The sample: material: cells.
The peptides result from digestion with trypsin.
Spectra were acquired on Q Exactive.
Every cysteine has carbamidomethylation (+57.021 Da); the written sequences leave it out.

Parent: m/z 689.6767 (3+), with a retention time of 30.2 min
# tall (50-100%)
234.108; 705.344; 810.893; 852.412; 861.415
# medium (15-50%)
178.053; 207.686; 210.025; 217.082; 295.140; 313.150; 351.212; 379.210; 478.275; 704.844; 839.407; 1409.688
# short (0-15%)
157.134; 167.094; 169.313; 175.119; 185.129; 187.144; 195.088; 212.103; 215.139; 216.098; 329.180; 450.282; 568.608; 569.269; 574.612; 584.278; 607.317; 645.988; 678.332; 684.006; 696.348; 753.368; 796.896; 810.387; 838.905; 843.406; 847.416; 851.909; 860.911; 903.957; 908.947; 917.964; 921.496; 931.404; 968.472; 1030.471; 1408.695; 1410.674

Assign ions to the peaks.
- 234.108: y2
- 185.129: b2
- 379.210: b4
- 478.275: b5
- 607.317: b6
- 921.496: b9
- 1408.695: b14
- 704.844: b14²⁺
- 753.368: b15²⁺
- 810.387: b16²⁺
- 860.911: b17²⁺
- 216.098: y2-H2O
- 217.082: y2-NH3
- 329.180: y3-H2O
- 968.472: y19-H2O²⁺
- 851.909: b17-H2O²⁺
- 852.412: b17-NH3²⁺
- 908.947: b18-NH3²⁺
- 157.134: a2
- 351.212: a4
- 450.282: a5
- 684.006: precursor-NH3³⁺
- 167.094: int(GH-CO)
- 187.144: int(TL-CO)
- 195.088: int(GH)
- 212.103: int(PN)
- 215.139: int(TL)
- 295.140: int(PNT-H2O)
- 313.150: int(PNT)

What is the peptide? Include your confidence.
  LAGHVETGRPSTSDPNTLTN, 99%

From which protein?
phospholipase C (RAM_16410, A0A9R0NWC9), residues 653 to 672.

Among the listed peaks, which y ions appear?
y2.

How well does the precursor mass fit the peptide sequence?
Theoretical m/z 689.6749; mass error +2.6 ppm.

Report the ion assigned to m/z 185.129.
The ion observed at m/z 185.129 is b2. It represents the first 2 residues (LA), charge 1+.